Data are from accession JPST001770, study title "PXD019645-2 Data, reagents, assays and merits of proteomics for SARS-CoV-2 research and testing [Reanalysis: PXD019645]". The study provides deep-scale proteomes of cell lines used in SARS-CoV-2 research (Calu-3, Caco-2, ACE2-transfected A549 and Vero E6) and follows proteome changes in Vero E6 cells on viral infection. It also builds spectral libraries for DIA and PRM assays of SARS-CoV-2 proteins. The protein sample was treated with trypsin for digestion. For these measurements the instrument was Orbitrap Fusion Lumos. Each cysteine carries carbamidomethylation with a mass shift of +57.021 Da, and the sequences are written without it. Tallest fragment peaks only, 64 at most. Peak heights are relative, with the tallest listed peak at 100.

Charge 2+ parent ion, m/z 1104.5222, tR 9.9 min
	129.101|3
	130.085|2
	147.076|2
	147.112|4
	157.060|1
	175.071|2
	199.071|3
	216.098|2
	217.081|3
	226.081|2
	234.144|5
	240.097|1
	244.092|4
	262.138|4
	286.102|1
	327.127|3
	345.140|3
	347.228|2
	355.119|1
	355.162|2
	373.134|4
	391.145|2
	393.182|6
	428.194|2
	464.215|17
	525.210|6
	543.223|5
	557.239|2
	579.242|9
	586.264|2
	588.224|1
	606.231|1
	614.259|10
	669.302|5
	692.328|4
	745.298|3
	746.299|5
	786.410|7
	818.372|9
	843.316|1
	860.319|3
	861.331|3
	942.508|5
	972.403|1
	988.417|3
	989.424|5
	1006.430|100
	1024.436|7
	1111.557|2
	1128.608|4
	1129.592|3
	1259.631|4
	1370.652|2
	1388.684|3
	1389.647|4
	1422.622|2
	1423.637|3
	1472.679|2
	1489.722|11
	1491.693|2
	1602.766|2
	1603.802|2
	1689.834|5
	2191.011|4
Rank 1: SSSEQSLTEMWRPNNNLSK
Confidence: almost certain
Alternative assignments: none found
Mods: none
Calculated mass: 2207.0277 Da
Error: +1.0 ppm
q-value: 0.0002
Order not fixed by the main ion series: S3-E4, M10-W11, P13-N16
What each peak is: y1-H2O+ 129.10; y1-NH3+ 130.09; a2+ 147.08; y1+ 147.11; b2-H2O+ 157.06; b2+ 175.07; y2+ 234.14; b3-H2O+ 244.09; internal SEQ-H2O 327.13; internal SEQ 345.14; y3+ 347.23; b4-H2O+ 373.13; b4+ 391.15; b6-H2O+ 588.22; b6+ 606.23; y7+ 786.41; y8+ 942.51; y9-NH3+ 1111.56; y10+ 1259.63; y11-H2O+ 1370.65; y11+ 1388.68; b12+ 1422.62; b12+ isotope 1423.64; y12-NH3+ 1472.68; y12+ 1489.72; y14+ 1689.83